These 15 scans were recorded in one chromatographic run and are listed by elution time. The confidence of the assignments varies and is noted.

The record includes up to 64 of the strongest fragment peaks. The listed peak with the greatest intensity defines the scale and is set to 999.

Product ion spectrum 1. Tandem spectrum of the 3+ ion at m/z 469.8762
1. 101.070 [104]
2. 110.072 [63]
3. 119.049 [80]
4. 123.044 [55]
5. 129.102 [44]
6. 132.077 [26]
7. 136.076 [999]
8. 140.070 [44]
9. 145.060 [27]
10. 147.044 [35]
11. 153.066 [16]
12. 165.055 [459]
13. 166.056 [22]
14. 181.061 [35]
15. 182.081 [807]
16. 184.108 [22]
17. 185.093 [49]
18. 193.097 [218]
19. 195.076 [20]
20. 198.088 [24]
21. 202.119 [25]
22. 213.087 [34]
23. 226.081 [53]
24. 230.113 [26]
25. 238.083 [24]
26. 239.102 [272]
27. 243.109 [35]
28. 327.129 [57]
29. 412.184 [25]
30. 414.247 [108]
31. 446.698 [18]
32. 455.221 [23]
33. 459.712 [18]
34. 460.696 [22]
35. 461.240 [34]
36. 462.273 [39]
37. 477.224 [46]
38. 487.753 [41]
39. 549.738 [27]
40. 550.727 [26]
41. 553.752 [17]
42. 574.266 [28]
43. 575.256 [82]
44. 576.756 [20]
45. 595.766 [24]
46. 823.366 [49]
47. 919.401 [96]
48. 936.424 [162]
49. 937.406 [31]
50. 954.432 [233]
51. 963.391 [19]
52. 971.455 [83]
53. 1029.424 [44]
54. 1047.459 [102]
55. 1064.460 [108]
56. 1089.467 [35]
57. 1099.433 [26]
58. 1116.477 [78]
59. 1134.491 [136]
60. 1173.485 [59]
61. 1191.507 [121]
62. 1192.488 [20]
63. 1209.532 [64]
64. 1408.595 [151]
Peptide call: QTDKHTENQSGY
Assignment confidence: very likely
Intensity explained: 54%; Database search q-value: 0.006; Measured neutral mass: 1406.607 Da
Peak annotations:
101.070 → a1
110.072 → Imm-H
136.076 → Imm-Y
145.060 → internal SG
182.081 → y1
202.119 → a2
213.087 → b2-NH3
230.113 → b2
239.102 → y2
243.109 → internal NQ
327.129 → b3-H2O
412.184 → b7-NH3^2+
455.221 → b4-H2O
576.756 → b10-NH3^2+
823.366 → b7-NH3
936.424 → b8-H2O
937.406 → b8-NH3
954.432 → b8
1064.460 → b9-H2O
1209.532 → b11-NH3

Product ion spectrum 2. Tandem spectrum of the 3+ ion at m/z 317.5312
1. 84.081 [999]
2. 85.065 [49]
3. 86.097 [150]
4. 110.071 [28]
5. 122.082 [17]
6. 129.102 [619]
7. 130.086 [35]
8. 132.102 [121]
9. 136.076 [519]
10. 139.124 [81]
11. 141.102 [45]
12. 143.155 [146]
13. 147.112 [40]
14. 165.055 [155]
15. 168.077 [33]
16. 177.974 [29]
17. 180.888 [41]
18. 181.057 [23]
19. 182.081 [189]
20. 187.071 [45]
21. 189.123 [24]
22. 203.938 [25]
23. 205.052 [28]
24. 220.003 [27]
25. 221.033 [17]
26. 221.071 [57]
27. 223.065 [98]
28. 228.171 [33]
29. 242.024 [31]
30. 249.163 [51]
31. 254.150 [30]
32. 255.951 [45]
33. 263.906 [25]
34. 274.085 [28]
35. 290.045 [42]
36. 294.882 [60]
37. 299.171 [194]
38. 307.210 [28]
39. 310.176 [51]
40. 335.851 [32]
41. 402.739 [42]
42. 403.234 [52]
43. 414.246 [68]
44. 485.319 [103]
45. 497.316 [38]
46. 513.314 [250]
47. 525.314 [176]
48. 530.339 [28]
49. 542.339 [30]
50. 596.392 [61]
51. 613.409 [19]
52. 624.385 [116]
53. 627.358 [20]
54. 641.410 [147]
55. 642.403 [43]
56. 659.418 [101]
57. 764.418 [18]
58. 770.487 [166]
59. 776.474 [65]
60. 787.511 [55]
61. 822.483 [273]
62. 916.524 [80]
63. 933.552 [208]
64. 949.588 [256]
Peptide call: unknown
Measured neutral mass: 949.572 Da

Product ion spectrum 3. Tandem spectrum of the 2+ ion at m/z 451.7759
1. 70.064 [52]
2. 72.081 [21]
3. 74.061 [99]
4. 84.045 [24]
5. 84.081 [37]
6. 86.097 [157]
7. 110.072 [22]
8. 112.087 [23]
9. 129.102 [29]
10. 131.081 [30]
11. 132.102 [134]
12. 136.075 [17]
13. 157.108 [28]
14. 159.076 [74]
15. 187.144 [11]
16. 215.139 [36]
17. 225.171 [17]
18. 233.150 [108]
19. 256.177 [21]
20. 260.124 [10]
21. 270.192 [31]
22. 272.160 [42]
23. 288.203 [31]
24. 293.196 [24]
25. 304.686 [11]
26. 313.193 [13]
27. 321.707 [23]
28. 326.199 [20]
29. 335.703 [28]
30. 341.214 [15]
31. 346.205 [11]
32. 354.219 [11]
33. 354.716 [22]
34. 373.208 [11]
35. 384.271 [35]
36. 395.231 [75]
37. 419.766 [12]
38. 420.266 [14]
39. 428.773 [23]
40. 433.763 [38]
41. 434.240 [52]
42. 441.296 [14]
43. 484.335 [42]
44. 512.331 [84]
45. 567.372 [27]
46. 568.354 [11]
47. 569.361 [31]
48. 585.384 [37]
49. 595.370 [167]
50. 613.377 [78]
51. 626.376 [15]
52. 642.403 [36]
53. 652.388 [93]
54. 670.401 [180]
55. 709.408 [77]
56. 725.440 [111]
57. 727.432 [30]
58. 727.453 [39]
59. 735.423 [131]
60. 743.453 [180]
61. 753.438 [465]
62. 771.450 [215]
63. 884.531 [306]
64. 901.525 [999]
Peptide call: KGVRATGTI
Assignment confidence: very likely
Intensity explained: 47%; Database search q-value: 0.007; Measured neutral mass: 901.537 Da
Peak annotations:
72.081 → Imm-V
74.061 → Imm-T
84.081 → Imm-K-NH3
86.097 → Imm-L/I
112.087 → Imm-R-NH3
132.102 → y1
215.139 → y2-H2O
233.150 → y2
260.124 → internal TGT
272.160 → y3-H2O
335.703 → b7^2+
373.208 → y4-H2O
441.296 → b4
484.335 → a5
512.331 → b5
585.384 → a6
595.370 → b6-H2O
613.377 → b6
642.403 → a7
652.388 → b7-H2O
670.401 → b7
743.453 → a8
753.438 → b8-H2O
771.450 → b8

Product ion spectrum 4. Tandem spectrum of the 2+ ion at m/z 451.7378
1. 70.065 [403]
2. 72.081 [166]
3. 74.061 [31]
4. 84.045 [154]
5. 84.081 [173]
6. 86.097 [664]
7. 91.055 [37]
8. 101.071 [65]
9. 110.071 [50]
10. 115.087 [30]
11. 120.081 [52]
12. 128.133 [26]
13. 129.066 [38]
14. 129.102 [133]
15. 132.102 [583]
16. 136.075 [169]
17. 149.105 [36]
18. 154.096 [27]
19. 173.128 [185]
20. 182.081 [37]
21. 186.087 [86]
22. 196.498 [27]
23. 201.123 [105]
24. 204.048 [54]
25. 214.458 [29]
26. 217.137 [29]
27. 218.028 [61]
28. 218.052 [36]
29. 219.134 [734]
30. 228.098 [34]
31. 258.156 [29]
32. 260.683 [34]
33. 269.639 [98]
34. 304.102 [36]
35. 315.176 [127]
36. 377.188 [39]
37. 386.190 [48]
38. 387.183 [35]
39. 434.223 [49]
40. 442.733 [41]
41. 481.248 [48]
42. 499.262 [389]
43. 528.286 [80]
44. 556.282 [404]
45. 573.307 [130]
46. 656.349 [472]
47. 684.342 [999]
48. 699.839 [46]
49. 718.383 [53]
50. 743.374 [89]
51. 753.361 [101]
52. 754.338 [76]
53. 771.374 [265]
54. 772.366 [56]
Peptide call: RTGPSGQSL
Assignment confidence: very likely
Intensity explained: 76%; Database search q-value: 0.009; Measured neutral mass: 901.461 Da
Peak annotations:
70.065 → Imm-P
74.061 → Imm-T
84.045 → Imm-Q-NH3
86.097 → Imm-L/I
101.071 → Imm-Q
132.102 → y1
186.087 → internal GQ
201.123 → y2-H2O
219.134 → y2
258.156 → b2
269.639 → b6-H2O^2+
315.176 → b3
377.188 → b8-H2O^2+
386.190 → b8^2+
387.183 → y4-NH3
442.733 → precursor-H2O^2+
481.248 → b5-H2O
499.262 → b5
528.286 → a6
556.282 → b6
656.349 → a7
684.342 → b7
743.374 → a8
753.361 → b8-H2O
771.374 → b8

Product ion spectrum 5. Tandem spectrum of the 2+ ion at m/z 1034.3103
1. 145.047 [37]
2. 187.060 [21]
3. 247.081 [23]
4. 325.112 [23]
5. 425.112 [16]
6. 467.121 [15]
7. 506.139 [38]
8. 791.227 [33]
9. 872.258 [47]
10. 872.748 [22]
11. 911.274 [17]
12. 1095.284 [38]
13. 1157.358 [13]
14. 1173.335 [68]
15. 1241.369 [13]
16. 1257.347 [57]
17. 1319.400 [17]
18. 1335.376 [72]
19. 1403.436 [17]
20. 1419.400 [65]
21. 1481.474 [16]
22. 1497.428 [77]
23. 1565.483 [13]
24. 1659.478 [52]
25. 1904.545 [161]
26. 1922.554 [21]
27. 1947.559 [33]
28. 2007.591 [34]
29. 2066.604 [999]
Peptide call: no confident match
Measured neutral mass: 2066.606 Da

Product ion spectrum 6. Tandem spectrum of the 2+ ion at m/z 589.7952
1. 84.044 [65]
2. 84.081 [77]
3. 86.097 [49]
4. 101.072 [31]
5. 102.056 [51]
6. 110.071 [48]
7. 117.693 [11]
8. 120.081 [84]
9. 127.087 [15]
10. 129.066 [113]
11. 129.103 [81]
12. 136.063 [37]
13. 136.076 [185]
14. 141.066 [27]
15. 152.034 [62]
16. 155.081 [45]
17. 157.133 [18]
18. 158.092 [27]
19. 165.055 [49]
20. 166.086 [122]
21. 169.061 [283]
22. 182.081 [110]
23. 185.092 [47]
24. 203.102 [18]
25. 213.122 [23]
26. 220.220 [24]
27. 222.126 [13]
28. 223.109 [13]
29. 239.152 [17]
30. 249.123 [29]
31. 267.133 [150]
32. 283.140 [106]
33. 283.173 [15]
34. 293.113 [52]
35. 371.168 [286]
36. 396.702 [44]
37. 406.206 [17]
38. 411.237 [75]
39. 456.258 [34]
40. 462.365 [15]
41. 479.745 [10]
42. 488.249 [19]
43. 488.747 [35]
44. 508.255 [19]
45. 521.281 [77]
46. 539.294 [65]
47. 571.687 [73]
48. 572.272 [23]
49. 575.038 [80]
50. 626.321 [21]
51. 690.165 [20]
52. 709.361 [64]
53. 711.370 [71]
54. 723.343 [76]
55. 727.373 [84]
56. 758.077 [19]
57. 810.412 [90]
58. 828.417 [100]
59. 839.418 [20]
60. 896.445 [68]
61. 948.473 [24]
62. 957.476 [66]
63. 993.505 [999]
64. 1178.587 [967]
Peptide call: GQPGQKQSTTF
Assignment confidence: near certain
Intensity explained: 41%; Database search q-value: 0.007; Measured neutral mass: 1177.576 Da
Peak annotations:
84.044 → Imm-Q-NH3
84.081 → Imm-K-NH3
101.072 → Imm-Q
120.081 → Imm-F
158.092 → a2
166.086 → y1
169.061 → b2-NH3
249.123 → y2-H2O
267.133 → y2
283.140 → b3
406.206 → b8^2+
411.237 → internal PGQK
488.249 → y9-H2O^2+
539.294 → internal PGQKQ
626.321 → internal PGQKQS
711.370 → y6
839.418 → y7
896.445 → y8
993.505 → y9

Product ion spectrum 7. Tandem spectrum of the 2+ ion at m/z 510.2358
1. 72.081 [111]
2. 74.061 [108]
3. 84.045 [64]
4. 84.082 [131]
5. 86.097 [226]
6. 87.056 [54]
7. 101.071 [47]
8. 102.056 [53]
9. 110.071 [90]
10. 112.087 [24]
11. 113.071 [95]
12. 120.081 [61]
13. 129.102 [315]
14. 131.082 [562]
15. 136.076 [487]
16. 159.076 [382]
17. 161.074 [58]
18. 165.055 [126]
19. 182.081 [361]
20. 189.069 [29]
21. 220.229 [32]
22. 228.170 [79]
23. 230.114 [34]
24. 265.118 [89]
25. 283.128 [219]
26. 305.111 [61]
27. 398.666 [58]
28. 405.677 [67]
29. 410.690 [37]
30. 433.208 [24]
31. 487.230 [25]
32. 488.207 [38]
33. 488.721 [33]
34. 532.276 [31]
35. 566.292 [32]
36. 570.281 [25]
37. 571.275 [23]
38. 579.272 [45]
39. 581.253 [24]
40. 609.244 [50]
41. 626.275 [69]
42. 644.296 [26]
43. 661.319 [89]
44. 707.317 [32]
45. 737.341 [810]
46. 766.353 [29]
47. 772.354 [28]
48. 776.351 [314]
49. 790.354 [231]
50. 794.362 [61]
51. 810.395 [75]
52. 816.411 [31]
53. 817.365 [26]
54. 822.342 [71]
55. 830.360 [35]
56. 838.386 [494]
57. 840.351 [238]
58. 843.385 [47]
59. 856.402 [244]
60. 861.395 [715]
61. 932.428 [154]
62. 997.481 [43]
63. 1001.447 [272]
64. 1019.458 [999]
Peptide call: unidentified
Measured neutral mass: 1018.457 Da

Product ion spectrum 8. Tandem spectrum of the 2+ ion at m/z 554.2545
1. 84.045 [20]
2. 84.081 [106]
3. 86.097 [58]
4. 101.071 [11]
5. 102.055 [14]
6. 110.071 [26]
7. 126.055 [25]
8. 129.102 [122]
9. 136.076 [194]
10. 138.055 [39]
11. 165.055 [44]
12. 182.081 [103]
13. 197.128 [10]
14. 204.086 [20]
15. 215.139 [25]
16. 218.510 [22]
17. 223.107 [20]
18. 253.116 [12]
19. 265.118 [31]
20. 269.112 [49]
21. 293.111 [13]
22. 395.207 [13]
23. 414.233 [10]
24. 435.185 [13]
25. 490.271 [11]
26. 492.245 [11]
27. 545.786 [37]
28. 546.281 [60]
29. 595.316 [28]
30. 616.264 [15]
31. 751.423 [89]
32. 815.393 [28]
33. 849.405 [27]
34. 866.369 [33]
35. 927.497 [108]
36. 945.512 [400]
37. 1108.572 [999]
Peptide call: YEKAPSYSY
Assignment confidence: very likely
Intensity explained: 20%; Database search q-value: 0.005; Measured neutral mass: 1106.494 Da
Peak annotations:
84.045 → Imm-E-H2O
84.081 → Imm-K-NH3
102.055 → Imm-E
136.076 → Imm-Y
182.081 → y1
265.118 → a2
269.112 → y2
293.111 → b2
492.245 → b4
616.264 → y5
815.393 → y7

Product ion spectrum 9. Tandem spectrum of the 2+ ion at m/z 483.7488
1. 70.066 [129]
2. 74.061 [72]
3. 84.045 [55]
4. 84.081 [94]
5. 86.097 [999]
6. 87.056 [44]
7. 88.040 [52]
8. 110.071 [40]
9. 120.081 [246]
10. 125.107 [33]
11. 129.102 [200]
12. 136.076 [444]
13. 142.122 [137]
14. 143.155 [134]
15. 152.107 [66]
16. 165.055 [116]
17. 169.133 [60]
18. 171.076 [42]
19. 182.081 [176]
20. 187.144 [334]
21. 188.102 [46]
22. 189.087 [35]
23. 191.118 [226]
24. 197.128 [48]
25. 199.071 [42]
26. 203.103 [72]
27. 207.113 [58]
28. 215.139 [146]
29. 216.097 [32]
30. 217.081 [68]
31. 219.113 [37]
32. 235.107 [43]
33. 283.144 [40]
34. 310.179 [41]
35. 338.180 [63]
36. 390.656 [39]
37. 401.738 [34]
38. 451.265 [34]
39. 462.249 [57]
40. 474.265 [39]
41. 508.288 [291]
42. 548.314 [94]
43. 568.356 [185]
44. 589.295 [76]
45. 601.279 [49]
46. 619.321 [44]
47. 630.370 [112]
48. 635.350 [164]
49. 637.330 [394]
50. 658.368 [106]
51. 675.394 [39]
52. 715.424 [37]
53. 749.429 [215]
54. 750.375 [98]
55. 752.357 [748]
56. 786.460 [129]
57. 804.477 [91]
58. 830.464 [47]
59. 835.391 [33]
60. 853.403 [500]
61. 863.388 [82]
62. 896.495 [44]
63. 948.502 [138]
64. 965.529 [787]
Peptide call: LTDEGLRY
Assignment confidence: near certain
Intensity explained: 50%; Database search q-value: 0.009; Measured neutral mass: 965.483 Da
Peak annotations:
74.061 → Imm-T
84.045 → Imm-E-H2O
86.097 → Imm-L/I
88.040 → Imm-D
136.076 → Imm-Y
182.081 → y1
187.144 → a2
189.087 → internal TD-CO
197.128 → b2-H2O
199.071 → internal TD-H2O
215.139 → b2
217.081 → internal TD
338.180 → y2
451.265 → y3
508.288 → y4
619.321 → y5-H2O
637.330 → y5
752.357 → y6
835.391 → y7-H2O
853.403 → y7

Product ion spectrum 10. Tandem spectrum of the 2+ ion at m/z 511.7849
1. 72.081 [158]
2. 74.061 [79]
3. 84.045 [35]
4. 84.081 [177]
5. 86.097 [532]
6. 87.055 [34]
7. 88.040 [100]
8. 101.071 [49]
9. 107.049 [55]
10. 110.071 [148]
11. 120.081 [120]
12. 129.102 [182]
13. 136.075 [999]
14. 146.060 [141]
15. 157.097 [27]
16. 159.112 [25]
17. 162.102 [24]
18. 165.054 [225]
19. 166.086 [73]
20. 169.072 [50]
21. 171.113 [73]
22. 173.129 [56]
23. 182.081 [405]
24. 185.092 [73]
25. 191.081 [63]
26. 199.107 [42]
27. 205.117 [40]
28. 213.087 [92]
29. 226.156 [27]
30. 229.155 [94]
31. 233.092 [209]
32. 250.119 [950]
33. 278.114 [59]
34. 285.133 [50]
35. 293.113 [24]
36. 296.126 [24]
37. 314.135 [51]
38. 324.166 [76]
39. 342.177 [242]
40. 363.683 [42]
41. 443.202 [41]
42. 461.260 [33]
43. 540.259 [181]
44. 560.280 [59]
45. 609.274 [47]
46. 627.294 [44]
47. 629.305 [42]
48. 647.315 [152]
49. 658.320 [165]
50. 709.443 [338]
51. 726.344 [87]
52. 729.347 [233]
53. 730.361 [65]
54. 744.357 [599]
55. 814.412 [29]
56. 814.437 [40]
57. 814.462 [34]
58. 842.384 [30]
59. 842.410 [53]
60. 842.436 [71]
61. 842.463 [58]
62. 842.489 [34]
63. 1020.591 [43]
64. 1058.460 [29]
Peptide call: unidentified
Measured neutral mass: 1021.555 Da

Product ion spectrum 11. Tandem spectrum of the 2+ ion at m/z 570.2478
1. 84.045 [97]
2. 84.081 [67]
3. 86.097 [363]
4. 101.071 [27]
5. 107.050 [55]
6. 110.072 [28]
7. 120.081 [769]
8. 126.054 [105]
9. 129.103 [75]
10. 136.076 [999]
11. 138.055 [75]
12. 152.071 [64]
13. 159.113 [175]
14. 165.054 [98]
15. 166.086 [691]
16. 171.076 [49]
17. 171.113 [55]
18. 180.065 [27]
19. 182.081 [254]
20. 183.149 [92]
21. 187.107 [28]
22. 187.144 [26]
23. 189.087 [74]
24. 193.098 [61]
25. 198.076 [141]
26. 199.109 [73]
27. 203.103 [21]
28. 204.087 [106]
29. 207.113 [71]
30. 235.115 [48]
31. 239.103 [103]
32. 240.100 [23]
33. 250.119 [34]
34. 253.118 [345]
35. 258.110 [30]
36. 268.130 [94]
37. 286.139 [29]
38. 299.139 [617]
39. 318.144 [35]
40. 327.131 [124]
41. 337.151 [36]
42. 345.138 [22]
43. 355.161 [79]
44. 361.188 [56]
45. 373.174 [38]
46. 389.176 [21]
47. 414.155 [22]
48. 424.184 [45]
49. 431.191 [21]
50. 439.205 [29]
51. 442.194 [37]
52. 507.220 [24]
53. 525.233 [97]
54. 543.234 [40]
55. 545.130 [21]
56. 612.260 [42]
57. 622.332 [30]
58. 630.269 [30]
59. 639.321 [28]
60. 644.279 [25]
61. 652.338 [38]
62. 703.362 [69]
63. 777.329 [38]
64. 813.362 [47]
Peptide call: YYPTSSSTSF
Assignment confidence: very likely
Intensity explained: 59%; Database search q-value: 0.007; Measured neutral mass: 1138.481 Da
Peak annotations:
120.081 → Imm-F
136.076 → Imm-Y
166.086 → y1
171.076 → internal TS-H2O
171.113 → internal PT-CO
189.087 → internal TS
199.109 → internal PT
253.118 → y2
268.130 → internal PTS-H2O
286.139 → internal PTS
299.139 → a2
327.131 → b2
373.174 → internal PTSS
424.184 → b3
507.220 → b4-H2O
525.233 → b4
612.260 → b5
813.362 → y8

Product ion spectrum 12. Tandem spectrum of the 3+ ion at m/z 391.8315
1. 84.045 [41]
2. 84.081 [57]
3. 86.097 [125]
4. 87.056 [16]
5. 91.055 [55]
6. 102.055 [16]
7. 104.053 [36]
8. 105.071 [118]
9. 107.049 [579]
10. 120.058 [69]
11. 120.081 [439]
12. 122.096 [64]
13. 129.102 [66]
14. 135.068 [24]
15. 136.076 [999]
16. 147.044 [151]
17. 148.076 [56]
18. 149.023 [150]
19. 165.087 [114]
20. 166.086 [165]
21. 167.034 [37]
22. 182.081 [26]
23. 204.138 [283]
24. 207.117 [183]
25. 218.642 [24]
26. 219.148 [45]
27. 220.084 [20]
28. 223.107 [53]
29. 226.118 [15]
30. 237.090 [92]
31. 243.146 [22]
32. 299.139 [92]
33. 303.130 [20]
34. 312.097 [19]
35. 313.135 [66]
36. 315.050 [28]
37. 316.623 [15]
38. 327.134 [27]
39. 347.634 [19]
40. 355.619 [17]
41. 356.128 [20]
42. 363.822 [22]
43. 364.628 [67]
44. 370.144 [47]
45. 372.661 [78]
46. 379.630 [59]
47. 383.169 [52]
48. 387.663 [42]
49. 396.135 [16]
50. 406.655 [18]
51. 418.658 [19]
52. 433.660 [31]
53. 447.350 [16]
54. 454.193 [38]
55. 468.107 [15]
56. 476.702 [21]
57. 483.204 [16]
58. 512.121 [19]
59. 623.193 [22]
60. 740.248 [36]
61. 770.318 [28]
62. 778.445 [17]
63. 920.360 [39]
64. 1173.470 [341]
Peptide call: no confident match
Measured neutral mass: 1172.473 Da

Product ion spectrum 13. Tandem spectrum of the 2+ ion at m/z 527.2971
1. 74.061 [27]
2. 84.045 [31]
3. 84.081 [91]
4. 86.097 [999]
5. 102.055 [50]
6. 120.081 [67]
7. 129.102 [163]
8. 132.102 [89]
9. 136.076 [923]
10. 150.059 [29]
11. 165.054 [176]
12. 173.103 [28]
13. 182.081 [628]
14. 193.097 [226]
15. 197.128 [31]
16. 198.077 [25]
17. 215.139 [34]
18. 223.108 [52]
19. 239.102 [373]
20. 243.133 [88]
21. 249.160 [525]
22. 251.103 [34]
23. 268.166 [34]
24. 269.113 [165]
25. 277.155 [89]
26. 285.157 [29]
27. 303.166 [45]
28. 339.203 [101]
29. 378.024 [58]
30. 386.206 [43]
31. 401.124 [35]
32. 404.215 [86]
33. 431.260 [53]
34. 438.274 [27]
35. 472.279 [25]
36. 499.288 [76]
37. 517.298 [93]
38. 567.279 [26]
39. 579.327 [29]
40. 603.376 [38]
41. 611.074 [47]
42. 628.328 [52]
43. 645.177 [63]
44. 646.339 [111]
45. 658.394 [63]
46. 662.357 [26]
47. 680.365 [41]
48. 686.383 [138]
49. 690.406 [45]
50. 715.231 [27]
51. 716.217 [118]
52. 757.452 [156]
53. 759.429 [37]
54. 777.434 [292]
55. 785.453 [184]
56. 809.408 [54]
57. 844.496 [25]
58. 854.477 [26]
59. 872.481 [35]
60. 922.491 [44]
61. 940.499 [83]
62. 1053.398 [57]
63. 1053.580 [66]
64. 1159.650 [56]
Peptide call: IYSSKTLEL
Assignment confidence: very likely
Intensity explained: 52%; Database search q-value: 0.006; Measured neutral mass: 1052.580 Da
Peak annotations:
74.061 → Imm-T
84.045 → Imm-E-H2O
84.081 → Imm-K-NH3
86.097 → Imm-L/I
102.055 → Imm-E
132.102 → y1
136.076 → Imm-Y
197.128 → internal TL-H2O
215.139 → internal TL
223.108 → internal YS-CO
243.133 → y2-H2O
249.160 → a2
251.103 → internal YS
277.155 → b2
285.157 → internal SSK-H2O
303.166 → internal SSK
404.215 → internal SSKT
472.279 → internal KTLE
603.376 → y5
662.357 → b6-H2O
680.365 → b6
690.406 → y6
759.429 → y7-H2O
777.434 → y7
922.491 → b8
940.499 → y8
1053.580 → precursor

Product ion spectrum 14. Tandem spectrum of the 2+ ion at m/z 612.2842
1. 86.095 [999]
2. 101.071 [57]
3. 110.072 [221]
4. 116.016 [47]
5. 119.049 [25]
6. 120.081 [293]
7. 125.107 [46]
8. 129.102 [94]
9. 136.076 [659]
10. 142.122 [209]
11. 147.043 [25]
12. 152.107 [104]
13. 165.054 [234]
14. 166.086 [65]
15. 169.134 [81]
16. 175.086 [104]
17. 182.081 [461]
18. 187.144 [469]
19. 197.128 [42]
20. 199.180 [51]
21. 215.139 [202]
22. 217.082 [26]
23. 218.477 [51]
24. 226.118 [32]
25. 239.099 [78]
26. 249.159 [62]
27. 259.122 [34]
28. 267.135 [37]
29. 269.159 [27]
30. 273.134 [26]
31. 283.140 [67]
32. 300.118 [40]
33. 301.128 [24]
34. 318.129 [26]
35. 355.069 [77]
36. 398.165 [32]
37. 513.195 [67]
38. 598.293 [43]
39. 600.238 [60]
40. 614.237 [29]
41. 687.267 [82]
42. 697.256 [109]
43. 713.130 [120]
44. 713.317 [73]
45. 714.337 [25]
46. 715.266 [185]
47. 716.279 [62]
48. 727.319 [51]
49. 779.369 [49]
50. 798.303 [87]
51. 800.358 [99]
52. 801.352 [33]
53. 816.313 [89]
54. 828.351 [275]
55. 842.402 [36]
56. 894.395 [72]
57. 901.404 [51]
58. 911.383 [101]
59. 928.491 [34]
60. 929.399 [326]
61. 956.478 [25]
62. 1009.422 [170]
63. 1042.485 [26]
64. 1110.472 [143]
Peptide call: no reliable match
Measured neutral mass: 1222.554 Da

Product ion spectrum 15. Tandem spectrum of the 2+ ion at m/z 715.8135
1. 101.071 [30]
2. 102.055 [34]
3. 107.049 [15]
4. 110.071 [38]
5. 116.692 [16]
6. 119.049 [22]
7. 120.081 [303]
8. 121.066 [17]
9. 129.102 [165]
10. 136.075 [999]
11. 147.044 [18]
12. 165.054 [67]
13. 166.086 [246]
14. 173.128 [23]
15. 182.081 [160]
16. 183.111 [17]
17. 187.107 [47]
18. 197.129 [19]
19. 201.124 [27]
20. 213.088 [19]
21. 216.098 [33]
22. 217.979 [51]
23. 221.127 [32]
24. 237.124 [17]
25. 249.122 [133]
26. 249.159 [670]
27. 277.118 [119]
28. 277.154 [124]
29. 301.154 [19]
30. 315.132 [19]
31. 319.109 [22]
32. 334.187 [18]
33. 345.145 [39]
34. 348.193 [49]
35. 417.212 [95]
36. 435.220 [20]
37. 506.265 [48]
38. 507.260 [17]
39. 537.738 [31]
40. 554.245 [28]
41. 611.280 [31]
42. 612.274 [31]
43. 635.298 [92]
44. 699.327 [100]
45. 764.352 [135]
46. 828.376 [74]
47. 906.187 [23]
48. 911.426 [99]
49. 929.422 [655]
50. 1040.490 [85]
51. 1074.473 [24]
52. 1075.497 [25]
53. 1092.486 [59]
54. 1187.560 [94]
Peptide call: no peptide assigned
Measured neutral mass: 1429.612 Da

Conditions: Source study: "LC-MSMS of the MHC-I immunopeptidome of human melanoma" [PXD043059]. The sample was sourced from Homo sapiens. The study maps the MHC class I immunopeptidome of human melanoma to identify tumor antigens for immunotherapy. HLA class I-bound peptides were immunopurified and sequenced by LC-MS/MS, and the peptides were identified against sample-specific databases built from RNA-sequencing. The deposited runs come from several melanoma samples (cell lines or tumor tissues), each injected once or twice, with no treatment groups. Conditions of this sample: extract: MHC class I immunoprecipitated peptides. No protease was added before measurement. Acquisition instrument: orbitrap.